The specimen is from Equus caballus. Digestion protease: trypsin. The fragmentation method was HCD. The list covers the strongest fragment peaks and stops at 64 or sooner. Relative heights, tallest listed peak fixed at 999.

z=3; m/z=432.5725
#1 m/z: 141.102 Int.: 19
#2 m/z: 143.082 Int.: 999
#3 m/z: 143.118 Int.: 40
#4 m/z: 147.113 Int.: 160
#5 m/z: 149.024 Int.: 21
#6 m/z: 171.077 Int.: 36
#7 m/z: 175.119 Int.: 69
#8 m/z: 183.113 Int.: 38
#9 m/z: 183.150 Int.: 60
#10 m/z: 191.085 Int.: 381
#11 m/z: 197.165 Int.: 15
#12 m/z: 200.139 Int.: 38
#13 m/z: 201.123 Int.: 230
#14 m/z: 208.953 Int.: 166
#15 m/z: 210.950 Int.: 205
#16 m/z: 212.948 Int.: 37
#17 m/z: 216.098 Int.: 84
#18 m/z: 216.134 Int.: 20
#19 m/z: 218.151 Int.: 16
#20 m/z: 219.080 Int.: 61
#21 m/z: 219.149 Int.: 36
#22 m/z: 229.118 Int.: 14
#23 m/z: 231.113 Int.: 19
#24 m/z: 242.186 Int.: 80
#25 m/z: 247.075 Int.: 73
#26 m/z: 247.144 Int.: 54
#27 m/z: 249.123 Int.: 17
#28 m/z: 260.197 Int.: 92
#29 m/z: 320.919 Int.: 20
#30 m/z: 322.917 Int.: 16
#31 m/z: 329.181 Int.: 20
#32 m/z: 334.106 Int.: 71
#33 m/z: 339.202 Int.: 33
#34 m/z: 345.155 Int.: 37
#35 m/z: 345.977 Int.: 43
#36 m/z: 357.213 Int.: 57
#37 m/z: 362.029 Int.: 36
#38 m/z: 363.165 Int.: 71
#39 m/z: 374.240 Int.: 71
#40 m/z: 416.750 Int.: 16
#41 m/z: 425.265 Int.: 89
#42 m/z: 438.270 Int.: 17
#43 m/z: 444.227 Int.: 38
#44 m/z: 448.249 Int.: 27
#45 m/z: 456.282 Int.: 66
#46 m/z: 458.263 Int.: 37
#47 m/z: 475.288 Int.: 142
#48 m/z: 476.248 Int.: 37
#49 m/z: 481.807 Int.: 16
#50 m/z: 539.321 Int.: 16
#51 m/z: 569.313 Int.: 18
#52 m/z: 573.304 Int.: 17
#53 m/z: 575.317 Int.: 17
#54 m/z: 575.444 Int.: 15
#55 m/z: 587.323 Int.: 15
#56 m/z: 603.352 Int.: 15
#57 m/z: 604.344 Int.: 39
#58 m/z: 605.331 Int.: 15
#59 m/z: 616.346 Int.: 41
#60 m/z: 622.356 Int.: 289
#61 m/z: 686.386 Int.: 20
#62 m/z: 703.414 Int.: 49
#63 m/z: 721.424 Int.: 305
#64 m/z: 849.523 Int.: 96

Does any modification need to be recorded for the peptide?
No reportable modification.

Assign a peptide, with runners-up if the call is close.
SMDLKVFTNLK
Estimated confidence: 99%

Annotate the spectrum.
y(1)	147.113
a(2)	191.085
b(2)	219.080
y(2)-18	242.186
y(2)	260.197
int(TNL)	329.181
b(3)	334.106
int(FTN-18)	345.155
y(3)-17	357.213
int(FTN)	363.165
y(3)	374.240
y(7)-17^2+	416.750
y(7)^2+	425.265
int(DLKV)	456.282
y(4)-17	458.263
y(4)	475.288
int(FTNL)	476.248
y(8)^2+	481.807
y(9)^2+	539.321
y(5)-18	604.344
y(5)-17	605.331
y(5)	622.356
y(6)-18	703.414
y(6)	721.424
y(7)	849.523

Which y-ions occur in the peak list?
y1, y2, y3, y4, y5, y6, y7, y8 and y9.

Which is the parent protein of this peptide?
Alpha-2-macroglobulin (A2M, F6QAD8), residues 676 to 686.